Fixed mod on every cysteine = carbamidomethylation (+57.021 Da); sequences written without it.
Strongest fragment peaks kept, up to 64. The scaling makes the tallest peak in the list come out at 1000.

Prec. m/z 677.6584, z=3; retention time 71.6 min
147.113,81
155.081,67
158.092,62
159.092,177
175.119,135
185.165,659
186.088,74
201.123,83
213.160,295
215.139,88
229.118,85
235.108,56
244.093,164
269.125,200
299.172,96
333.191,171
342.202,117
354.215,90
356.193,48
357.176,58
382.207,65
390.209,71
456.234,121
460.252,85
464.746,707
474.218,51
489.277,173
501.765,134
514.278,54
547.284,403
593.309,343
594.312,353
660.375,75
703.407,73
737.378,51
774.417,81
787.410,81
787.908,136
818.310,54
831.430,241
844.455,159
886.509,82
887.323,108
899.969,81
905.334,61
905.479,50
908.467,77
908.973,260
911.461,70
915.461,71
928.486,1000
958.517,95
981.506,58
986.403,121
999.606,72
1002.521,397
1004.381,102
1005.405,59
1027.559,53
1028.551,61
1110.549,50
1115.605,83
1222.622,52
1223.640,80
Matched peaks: 175.119 -> y1, 460.252 -> y4, 547.284 -> y5, 660.375 -> y6, 774.417 -> y7, 831.430 -> y8, 928.486 -> y9, 464.746 -> y9^2, 1027.559 -> y10, 514.278 -> y10^2, 474.218 -> b4, 818.310 -> b8, 905.334 -> b9, 158.092 -> y1-NH3, 911.461 -> y9-NH3, 456.234 -> y9-NH3^2, 887.323 -> b9-H2O, 986.403 -> b10-H2O, 269.125 -> int PGN, 382.207 -> int PGNI, 159.092 -> W immonium
Shortlist:
#1 VGMWGN[+0.9840]GDSVVPGNISGLDR - probable
Molecular formula: C86H135N25O30S; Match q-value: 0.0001; Source protein: Malic enzyme (PSYICH_LOCUS2304, A0A9P0CJJ4); Species: Psylliodes chrysocephalus; Precursor neutral mass: 2029.953 Da; Residues the ladder does not order: V1-W4, G5-D8, G17-D19

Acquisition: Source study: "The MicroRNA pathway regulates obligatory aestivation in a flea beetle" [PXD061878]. Material from Psylliodes chrysocephalus was analysed. Experimental condition: material: whole body, adult females (pool of 4). The peptides result from digestion with trypsin. Instrument: Q Exactive (fragmentation by HCD).